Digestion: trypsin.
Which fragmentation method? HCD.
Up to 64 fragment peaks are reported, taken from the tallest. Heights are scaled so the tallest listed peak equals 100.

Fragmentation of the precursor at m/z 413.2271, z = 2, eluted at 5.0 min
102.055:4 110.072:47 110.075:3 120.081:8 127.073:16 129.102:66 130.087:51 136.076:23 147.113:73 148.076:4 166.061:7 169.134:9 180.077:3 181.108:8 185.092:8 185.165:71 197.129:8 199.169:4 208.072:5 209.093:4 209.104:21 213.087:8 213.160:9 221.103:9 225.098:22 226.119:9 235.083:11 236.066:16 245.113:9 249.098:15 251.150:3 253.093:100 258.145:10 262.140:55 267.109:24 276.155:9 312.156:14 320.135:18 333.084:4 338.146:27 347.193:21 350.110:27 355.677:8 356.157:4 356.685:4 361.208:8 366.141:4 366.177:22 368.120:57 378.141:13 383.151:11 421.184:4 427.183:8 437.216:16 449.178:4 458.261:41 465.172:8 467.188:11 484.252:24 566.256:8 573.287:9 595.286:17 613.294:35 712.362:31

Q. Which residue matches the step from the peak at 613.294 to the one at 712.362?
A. Between the peaks lies a gap of 99.068, matching valine (V), for which the residue mass is 99.068.

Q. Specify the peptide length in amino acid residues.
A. Its length is 7 residues.

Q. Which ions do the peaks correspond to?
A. 102.055 (immonium E), 110.072 (immonium H), 129.102 (y1-H2O), 130.087 (y1-NH3), 147.113 (y1), 185.165 (a2), 213.160 (b2), 258.145 (y2-H2O), 276.155 (y2), 320.135 (int. EHA-H2O), 338.146 (int. EHA), 347.193 (y3), 356.685 (y6++), 366.177 (int. VEH), 437.216 (int. VEHA), 467.188 (int. EHAE), 484.252 (y4), 595.286 (y5-H2O), 613.294 (y5), 712.362 (y6)

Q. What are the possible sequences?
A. IVEHAEK, probability 99%

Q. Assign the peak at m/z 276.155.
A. The peak at m/z 276.155 is assigned to y2, which represents the last 2 residues (EK), charge 1+.

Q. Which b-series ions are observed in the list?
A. b2.